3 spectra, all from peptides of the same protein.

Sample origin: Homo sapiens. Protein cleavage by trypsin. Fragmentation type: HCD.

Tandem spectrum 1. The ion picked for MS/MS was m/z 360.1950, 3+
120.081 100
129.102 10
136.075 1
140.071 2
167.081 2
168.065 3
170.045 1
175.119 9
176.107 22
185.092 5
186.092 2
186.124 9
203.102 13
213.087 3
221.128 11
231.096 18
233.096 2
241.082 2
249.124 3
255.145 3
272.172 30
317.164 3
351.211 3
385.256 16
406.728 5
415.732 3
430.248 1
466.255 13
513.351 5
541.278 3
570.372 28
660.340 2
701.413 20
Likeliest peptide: FTEMGKIPR
Assignment confidence: 99%
Identified fragments:
* 120.08 = Imm-F
* 175.12 = y1
* 186.12 = GK internal
* 203.10 = TE-CO internal
* 213.09 = TE-H2O internal
* 221.13 = a2
* 231.10 = TE internal
* 249.12 = b2
* 255.15 = y2-NH3
* 272.17 = y2
* 317.16 = MGK internal
* 351.21 = y6 2+
* 385.26 = y3
* 406.73 = y7-H2O 2+
* 415.73 = y7 2+
* 430.25 = MGKI internal
* 466.26 = y8 2+
* 513.35 = y4
* 570.37 = y5
* 701.41 = y6

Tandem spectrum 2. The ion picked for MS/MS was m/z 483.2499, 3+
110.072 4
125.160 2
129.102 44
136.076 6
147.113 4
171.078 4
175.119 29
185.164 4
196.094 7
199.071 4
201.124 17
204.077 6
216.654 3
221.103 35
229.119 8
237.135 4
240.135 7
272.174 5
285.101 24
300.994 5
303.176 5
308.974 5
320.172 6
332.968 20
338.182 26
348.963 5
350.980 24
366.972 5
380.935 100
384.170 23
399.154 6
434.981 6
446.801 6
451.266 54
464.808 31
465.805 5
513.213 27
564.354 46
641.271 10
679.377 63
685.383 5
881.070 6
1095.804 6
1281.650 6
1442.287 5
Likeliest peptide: M[Oxidation]HVEQKDIIYR
Assignment confidence: 99%
Identified fragments:
* 110.07 = Imm-H
* 136.08 = Imm-Y
* 175.12 = y1
* 201.12 = VE-CO internal
* 221.10 = b2-CH4SO
* 229.12 = VE internal
* 237.14 = HV internal
* 285.10 = b2
* 320.17 = y2-H2O
* 338.18 = y2
* 384.17 = b3
* 451.27 = y3
* 513.21 = b4
* 564.35 = y4
* 641.27 = b5
* 679.38 = y5

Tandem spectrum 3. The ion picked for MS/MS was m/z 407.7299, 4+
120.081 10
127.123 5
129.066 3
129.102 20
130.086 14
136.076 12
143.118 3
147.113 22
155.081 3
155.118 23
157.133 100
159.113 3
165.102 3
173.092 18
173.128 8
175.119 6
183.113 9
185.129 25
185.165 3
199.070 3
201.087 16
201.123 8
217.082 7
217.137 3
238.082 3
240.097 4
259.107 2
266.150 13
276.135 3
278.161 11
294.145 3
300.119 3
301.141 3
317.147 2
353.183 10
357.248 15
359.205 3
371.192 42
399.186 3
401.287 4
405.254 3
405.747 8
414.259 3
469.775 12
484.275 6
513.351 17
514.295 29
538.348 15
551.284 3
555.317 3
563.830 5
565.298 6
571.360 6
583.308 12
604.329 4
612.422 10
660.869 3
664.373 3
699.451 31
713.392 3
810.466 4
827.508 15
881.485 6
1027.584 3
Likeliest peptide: ALSETVAEQSVRPLK
Assignment confidence: 99%
Identified fragments:
* 129.10 = y1-H2O
* 130.09 = y1-NH3
* 147.11 = y1
* 157.13 = a2
* 173.09 = AE-CO internal
* 173.13 = LS-CO internal
* 183.11 = LS-H2O internal
* 185.13 = b2
* 199.07 = SE-H2O internal
* 201.09 = AE internal
* 201.12 = LS internal
* 217.08 = SE internal
* 357.25 = y3
* 405.25 = y7-H2O 2+
* 405.75 = y7-NH3 2+
* 414.26 = y7 2+
* 469.78 = y8-H2O 2+
* 513.35 = y4
* 514.30 = y9 2+
* 555.32 = y10-NH3 2+
* 563.83 = y10 2+
* 583.31 = b6-H2O
* 612.42 = y5
* 699.45 = y6
* 713.39 = y13-H2O 2+
* 827.51 = y7
* 1027.58 = y9

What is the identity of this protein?
Volume-regulated anion channel subunit LRRC8B (LRRC8B, Q6P9F7).

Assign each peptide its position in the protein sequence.
ALSETVAEQSVRPLK (168-182), MHVEQKDIIYR (246-256), FTEMGKIPR (496-504).

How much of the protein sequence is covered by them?
Together they cover 35 out of 803 residues (4%).